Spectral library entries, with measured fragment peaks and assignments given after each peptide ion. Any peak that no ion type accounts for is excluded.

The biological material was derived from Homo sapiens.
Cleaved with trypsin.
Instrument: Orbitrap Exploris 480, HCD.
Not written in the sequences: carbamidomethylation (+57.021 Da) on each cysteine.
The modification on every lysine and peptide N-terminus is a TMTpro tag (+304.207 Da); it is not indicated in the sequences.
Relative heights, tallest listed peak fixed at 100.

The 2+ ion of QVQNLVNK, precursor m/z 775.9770
> 305.21: 36 <intact tag>
> 405.28: 20 <a1>
> 433.27: 100 <b1>
> 451.32: 40 <y1>
> 455.26: 5 <int VQNL>
> 504.35: 13 <a2>
> 532.34: 50 <b2>
> 565.36: 77 <y2>
> 632.40: 7 <a3>
> 660.40: 38 <b3>
> 664.43: 41 <y3>
> 767.47: 30 <parent-NH3++>
> 859.53: 13 <a5>
> 887.52: 66 <b5>
> 891.56: 27 <y5>
> 969.57: 6 <b6-NH3>
> 986.59: 53 <b6>
> 1002.59: 12 <y6-NH3>
> 1019.62: 25 <y6>
> 1100.64: 25 <b7>
> 1118.68: 23 <y7>
ID confidence: 99%